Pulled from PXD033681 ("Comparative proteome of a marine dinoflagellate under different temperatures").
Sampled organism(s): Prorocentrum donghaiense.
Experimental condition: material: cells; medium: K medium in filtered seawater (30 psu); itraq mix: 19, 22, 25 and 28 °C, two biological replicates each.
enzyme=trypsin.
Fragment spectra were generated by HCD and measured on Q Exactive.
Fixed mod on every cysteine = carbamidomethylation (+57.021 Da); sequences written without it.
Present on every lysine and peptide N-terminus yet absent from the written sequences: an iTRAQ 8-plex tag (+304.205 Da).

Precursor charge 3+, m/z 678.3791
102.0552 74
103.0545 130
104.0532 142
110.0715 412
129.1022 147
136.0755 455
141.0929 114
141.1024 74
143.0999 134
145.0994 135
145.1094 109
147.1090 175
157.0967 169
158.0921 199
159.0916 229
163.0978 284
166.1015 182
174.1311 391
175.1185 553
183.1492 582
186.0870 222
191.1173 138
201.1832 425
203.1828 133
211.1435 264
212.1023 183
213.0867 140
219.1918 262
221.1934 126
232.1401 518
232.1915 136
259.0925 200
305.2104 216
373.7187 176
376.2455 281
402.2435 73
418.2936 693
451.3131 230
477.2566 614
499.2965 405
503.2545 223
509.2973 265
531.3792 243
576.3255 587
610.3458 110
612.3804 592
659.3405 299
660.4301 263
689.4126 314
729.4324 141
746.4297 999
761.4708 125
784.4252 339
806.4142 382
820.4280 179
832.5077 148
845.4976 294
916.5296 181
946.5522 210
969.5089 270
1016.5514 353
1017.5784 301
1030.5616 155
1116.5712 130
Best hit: LIETANAPIFGVGVDGR
Confidence in the match: 0.99
Close rivals: -
Calculated monoisotopic mass: 2032.1260 Da
Precursor error: -5.2 ppm
Backbone bonds with an ion: 11 of 16
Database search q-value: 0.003
Stretches of unproven order: E3-T4, P8-I9, G11-V12, G13-D15
Annotation: y1+ +R at 175.12 | y2+ +G at 232.14 | y5+ +GVD at 503.25 | y7+ +GV at 659.34 | y8+ +F at 806.41 | y10+ +PI at 1016.55 | b1+ +L at 418.29 | b2+ +I at 531.38 | b4+ +ET at 761.47 | b5+ +A at 832.51 | b6+ +N at 946.55 | b7+ +A at 1017.58 | y1-NH3+ at 158.09 | imm E at 102.06 | intact tag at 305.21